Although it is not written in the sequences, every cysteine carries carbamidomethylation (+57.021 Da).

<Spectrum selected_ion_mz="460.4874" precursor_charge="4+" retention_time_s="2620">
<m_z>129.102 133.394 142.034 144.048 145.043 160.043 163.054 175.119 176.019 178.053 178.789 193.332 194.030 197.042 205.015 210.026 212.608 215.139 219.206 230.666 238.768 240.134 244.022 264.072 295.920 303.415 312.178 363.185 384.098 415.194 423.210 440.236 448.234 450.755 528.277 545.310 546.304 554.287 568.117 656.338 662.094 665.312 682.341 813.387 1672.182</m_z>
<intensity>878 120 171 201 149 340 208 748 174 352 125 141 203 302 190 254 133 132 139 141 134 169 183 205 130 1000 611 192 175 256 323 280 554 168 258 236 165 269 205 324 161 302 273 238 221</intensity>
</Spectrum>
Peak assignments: 175.119 -> y1; 312.178 -> y2; 448.234 -> b7-H2O^2; 656.338 -> b5; 423.210 -> y3-NH3; 665.312 -> y5-NH3; 440.236 -> y3; 682.341 -> y5; 554.287 -> y4; 528.277 -> b4; 415.194 -> b3; 813.387 -> y6
Shortlist:
1) ERELQKEIMQNQHR - 99%
PTMs: none
Calculated mass: 1837.9217 Da
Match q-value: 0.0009
From protein: SANT domain-containing protein (Dvir\GJ16605, A0A0Q9W733)
Residues: 2266-2279
Taxon: Drosophila virilis
Neutral mass: 1837.920 Da
Residues the ladder does not order: E1-E3, K6-I8

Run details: The sample was sourced from Drosophila virilis. Experimental condition: treatment: FLAG-only control pull-down; extract: anti-FLAG affinity purification, on-bead tryptic digest. The proteins were cleaved with trypsin. Tandem mass spectra were obtained on Q Exactive HF by means of HCD fragmentation.